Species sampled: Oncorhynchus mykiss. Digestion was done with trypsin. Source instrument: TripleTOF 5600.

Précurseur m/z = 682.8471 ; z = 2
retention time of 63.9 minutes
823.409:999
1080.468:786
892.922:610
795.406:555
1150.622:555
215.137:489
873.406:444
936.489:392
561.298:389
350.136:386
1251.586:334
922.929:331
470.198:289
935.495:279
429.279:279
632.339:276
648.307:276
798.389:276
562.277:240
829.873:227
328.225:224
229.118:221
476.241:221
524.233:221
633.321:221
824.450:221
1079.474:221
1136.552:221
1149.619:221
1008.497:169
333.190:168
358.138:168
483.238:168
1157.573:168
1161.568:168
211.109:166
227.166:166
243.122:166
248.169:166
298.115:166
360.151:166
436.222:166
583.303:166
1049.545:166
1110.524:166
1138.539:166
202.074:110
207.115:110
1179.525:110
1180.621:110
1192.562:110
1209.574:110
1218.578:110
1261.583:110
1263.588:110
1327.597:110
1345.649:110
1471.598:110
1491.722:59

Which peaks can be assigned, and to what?
211.109 is b2-H2O | 229.118 is b2 | 333.190 is y2 | 561.298 is y4 | 632.339 is y5 | 795.406 is y6 | 1008.497 is y8 | 1136.552 is y9 | 1218.578 is b10 | 1251.586 is y10

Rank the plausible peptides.
IDQNVYADLWK (confidence 99%)

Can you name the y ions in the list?
y2, y4, y5, y6, y8, y9 and y10.

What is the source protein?
Protein MEMO1 (memo1, A0A8C7NS40), residues 105 to 115 (shared; other genes: 1).

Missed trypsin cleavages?
It has none.

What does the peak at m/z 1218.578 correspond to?
Ion: b10. m/z: 1218.578. Corresponds to the first 10 residues (IDQNVYADLW), charge 1+.